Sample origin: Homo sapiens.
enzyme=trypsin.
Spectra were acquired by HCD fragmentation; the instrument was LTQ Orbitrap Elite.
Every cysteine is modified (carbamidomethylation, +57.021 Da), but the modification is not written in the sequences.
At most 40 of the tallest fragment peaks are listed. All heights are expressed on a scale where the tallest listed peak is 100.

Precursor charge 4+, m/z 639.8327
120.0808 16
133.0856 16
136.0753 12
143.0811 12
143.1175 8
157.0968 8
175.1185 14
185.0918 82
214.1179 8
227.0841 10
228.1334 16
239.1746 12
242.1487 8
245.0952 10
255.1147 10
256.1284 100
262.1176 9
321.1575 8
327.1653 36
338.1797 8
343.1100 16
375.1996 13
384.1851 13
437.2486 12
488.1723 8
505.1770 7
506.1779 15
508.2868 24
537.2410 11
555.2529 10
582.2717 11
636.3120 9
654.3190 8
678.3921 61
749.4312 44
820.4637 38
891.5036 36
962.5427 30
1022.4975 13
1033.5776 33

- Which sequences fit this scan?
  {"[Acetyl]-AAAAGGGGPGTAVGATGSGIAAAAAGLAVYR": "confident"}

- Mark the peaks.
  Y immonium (136.0753), int AA (143.0811), a(2) (157.0968), y(1) (175.1185), b(2) (185.0918), int AAA (214.1179), a(3) (228.1334), int GIA (242.1487), b(3) (256.1284), y(2)-NH3 (321.1575), b(4) (327.1653), y(2) (338.1797), b(5) (384.1851), y(3) (437.2486), y(4) (508.2868), b(8)-H2O (537.2410), b(8) (555.2529), y(6) (678.3921), y(7) (749.4312), y(8) (820.4637), y(9) (891.5036), y(10) (962.5427), y(11) (1033.5776)

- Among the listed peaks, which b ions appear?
  b2, b3, b4, b5 and b8.

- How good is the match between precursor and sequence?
  The m/z should be 639.8346 in theory, so the error is -2.9 ppm.

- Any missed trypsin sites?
  Missed sites: 0.